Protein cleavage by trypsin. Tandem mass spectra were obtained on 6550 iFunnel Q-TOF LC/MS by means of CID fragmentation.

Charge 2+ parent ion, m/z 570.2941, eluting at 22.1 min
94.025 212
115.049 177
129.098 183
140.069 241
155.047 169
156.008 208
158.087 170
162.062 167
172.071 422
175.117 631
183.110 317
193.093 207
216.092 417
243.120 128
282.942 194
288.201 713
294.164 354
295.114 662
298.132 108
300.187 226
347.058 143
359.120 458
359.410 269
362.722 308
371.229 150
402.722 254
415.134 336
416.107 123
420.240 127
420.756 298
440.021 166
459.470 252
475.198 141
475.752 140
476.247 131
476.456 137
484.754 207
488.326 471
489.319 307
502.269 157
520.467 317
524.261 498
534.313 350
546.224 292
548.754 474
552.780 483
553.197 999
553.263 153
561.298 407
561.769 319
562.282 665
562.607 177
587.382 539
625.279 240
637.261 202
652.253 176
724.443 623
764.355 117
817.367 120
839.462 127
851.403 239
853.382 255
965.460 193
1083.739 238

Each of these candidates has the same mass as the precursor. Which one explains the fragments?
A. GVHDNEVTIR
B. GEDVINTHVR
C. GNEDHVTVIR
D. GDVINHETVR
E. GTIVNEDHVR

C

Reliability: 0.99
Assigned peaks:
  155.047 b2-NH3
  172.071 b2
  175.117 y1
  288.201 y2
  300.187 int. VTV
  362.722 y6++
  420.240 y7++
  475.752 y8-H2O++
  476.247 y8-NH3++
  484.754 y8++
  488.326 y4
  553.197 b5
  561.769 precursor-NH3++
  587.382 y5
  652.253 b6
  724.443 y6
  839.462 y7
  965.460 b9